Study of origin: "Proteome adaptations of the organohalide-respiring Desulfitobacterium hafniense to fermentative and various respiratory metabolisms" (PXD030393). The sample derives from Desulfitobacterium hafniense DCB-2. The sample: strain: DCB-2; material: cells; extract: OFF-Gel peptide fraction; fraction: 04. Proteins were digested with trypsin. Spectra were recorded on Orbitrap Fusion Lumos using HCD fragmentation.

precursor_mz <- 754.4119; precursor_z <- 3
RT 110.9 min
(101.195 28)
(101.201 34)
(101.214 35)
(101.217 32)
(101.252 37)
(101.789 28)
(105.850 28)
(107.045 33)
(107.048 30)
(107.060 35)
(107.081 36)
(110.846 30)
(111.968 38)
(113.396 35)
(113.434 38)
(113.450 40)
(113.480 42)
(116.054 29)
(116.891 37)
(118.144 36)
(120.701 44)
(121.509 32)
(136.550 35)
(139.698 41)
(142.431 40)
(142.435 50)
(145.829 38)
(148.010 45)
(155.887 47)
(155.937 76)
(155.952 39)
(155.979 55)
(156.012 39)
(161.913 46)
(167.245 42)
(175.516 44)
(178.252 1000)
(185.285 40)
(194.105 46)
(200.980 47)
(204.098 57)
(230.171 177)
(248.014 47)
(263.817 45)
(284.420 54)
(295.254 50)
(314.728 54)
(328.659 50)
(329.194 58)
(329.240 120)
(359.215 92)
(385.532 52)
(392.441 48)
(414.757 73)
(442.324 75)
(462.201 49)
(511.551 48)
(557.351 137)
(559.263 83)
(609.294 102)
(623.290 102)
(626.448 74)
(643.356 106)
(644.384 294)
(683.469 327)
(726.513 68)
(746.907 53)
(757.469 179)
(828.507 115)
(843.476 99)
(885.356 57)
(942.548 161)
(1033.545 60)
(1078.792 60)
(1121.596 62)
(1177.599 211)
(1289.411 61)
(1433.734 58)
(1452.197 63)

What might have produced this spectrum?
[+229.1629]-VLDSIAGGAAGSW[+3.9949]SLSNLGPR
Confidence: fairly high, 90%

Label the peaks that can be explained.
tag ion	230.171
y3	329.194
b1	329.240
b2	442.324
b3	557.351
y6	643.356
b4	644.384
b5	757.469
b6	828.507
y8	843.476
b8	942.548
y9	1033.545
y11	1177.599

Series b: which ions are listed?
b1, b2, b3, b4, b5, b6 and b8.

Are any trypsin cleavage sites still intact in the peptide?
There are none.

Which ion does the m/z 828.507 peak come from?
The peak at m/z 828.507 is b6: the first 6 residues (VLDSIA), charge 1+.

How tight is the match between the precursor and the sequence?
The calculated value is m/z 754.4078, and the resulting error is +5.5 ppm.